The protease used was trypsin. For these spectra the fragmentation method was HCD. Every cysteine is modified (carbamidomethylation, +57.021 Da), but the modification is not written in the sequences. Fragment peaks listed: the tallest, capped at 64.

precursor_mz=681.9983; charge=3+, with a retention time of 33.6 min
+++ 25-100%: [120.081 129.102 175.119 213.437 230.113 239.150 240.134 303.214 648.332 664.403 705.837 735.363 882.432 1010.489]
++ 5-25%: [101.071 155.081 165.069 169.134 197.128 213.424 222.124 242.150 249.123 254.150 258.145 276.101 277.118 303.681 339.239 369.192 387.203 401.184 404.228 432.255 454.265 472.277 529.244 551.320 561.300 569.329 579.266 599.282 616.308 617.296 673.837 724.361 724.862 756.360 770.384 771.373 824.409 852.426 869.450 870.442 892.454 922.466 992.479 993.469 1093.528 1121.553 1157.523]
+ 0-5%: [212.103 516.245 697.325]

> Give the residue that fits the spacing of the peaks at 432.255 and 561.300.
The distance between the peaks is 129.045, which fits the residue mass of glutamate (E), 129.043.

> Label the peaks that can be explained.
a1 101.071, b2-H2O^2 120.081, PG internal 155.081, y1 175.119, b2-H2O 239.150, b2-NH3 240.134, FE-CO internal 249.123, PGV internal 254.150, EK internal 258.145, M[Oxidation]Q internal 276.101, FE internal 277.118, y2 303.214, b3-NH3 387.203, PGVM[Oxidation] internal 401.184, b3 404.228, y3 432.255, b4-NH3 516.245, PGVM[Oxidation]Q internal 529.244, y4 561.300, y9^2 579.266, b5-H2O 616.308, b5-NH3 617.296, y5 648.332, y12-CH4SO^2 673.837, y12-NH3^2 697.325, y12^2 705.837, y13-CH4SO^2 724.361, y13-CH4SO^2 13C 724.862, y6 735.363, y13^2 756.360, b7-H2O 770.384, b7-NH3 771.373, b8-H2O 869.450, b8-NH3 870.442, y7 882.432, y8-H2O 992.479, y8-NH3 993.469, y8 1010.489, y9-CH4SO 1093.528, y9 1157.523

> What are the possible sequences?
1. QKFETPGVM[Oxidation]QFSSEEKR - almost certain, 99%

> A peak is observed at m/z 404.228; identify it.
m/z 404.228 is due to b3, that is, the first 3 residues (QKF), charge 1+.